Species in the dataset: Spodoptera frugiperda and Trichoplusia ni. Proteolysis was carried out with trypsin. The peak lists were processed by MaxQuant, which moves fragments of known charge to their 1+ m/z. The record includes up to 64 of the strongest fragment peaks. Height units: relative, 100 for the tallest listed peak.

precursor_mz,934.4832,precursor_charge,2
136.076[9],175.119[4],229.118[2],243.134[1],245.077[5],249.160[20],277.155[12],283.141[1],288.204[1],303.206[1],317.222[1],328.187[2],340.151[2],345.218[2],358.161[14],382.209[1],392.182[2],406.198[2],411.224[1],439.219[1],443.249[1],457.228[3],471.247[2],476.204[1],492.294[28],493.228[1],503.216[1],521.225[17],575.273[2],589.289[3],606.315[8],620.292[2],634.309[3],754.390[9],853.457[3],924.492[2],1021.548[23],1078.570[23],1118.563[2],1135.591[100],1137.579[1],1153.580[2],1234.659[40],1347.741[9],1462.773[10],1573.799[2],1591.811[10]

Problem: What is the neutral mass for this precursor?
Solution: 1866.952 Da, where the mass equals 2 times (m/z − 1.00728).

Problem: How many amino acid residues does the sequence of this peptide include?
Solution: 17 residues in total.

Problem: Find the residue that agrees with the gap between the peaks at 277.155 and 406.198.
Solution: The gap comes to 129.043. The residue that fits is glutamate (E), residue mass 129.043.

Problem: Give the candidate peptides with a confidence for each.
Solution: YIEDLVGGPAVFDGFIR - firm

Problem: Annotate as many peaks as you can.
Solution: immonium Y = 136.08; y1 = 175.12; internal DL = 229.12; internal IE = 243.13; internal ED = 245.08; a2 = 249.16; b2 = 277.16; internal GGPA = 283.14; y2 = 288.20; internal DLV = 328.19; internal IED-H2O = 340.15; internal IED = 358.16; b3 = 406.20; internal EDLV = 457.23; internal IEDL = 471.25; y4 = 492.29; a4 = 493.23; b4-H2O = 503.22; b4 = 521.23; a5 = 606.32; b5 = 634.31; y6 = 754.39; y7 = 853.46; y8 = 924.49; y9 = 1021.55; y10 = 1078.57; y11-NH3 = 1118.56; y11 = 1135.59; y12 = 1234.66; y13 = 1347.74; y14 = 1462.77; y15-H2O = 1573.80; y15 = 1591.81

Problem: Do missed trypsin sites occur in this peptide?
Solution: There are none.

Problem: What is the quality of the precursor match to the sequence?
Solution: Calc. m/z 934.4831, error +0.1 ppm.